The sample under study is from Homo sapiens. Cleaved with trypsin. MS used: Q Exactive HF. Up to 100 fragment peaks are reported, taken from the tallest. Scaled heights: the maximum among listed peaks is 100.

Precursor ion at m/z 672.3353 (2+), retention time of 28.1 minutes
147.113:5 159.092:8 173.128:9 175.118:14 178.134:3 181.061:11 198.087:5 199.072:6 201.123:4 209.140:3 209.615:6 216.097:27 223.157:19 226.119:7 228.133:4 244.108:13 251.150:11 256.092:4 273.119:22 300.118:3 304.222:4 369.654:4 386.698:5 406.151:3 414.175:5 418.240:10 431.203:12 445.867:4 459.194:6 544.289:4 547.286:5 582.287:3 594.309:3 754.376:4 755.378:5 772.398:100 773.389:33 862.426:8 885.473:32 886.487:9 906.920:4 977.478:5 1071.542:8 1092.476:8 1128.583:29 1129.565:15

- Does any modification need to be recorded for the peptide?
  No, none.

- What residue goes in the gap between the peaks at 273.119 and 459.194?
  The spacing comes out at 186.075. That corresponds to tryptophan (W), residue mass 186.079.

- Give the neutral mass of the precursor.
  1342.656 Da, calculated as (m/z − 1.00728) × 2.

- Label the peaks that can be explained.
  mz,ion
175.118,y1 +R
418.240,y4 +GSV
547.286,y5 +E
772.398,y7 +PQ
386.698,y7 2+
885.473,y8 +L
1071.542,y9 +W
1128.583,y10 +G
216.097,b2 +SQ
273.119,b3 +G
459.194,b4 +W
754.376,y7-H2O
198.087,b2-H2O
199.072,b2-NH3
256.092,b3-NH3
431.203,a4
226.119,internal PQ
244.108,internal GW
159.092,imm. W

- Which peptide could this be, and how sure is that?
  SQGWLPQEGSVR
Confidence: firm, 99%

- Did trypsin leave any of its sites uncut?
  Zero.

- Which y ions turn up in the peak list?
  y1, y4, y5, y7, y8, y9 and y10.

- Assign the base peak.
  What appears at m/z 772.398 is y7, namely the last 7 residues (PQEGSVR), charge 1+.

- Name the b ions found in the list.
  b2, b3 and b4.